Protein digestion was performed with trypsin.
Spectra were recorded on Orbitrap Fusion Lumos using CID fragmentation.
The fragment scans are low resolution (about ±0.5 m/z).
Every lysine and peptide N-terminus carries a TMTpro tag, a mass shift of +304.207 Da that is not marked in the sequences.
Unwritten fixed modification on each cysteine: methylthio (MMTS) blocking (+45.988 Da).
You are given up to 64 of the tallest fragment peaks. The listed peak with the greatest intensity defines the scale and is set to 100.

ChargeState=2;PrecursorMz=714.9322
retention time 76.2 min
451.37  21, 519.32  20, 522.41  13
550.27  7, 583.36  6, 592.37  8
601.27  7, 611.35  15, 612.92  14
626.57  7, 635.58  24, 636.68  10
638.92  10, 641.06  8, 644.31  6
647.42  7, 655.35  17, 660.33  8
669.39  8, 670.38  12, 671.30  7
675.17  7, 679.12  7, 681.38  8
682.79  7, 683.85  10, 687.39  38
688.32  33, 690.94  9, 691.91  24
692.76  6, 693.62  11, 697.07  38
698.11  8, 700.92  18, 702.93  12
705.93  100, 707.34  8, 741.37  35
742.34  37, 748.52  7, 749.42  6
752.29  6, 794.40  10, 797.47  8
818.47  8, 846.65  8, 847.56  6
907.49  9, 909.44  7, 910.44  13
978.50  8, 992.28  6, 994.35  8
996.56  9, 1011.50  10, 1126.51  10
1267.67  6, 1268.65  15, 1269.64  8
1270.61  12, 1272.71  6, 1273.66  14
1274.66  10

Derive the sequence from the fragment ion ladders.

Precursor (2+) at m/z 714.9322: neutral mass 1427.850 Da.

y ladder, read from the C-terminal end, beginning with water plus a proton (19.018):
y1 451.37: +432.35 = K(+304.21)
y2 522.41: +71.04 = A
y3 635.58: +113.17 = L/I
y4 748.52: +112.94 = L/I
y6 996.56: +248.04 = a gap that fits C(+45.99) + V, or F + T, or M(+15.99) + T (order open)
Mass difference, last y ion to MH+: 432.30 = Q with the terminal +304.21

b series read N-terminus first; origin at a proton (1.007):
b? 681.38: +680.37 = a gap (residues unknown)
b? 794.40: +113.02 = L/I
b? 907.49: +113.09 = L/I
b? 978.50: +71.01 = A
From the final b ion to the full peptide (MH+, water subtracted): 432.35 = K(+304.21)

Putting the steps together: Q[248.04 Da]LLAK. This is not a full sequence. L stands for leucine or isoleucine, which have the same mass.

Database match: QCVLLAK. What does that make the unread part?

The gap of 248.04 is C(mmts)V, calculated 248.065.
The whole peptide comes to 1427.849 Da, against 1427.850 measured.

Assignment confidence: 0.98
Labelled peaks:
- 451.37: y_1
- 522.41: y_2
- 635.58: y_3
- 636.68: y_3 M+1
- 681.38: b_3
- 705.93: prec-H2O^2
- 748.52: y_4
- 794.40: b_4
- 907.49: b_5
- 978.50: b_6
- 996.56: y_6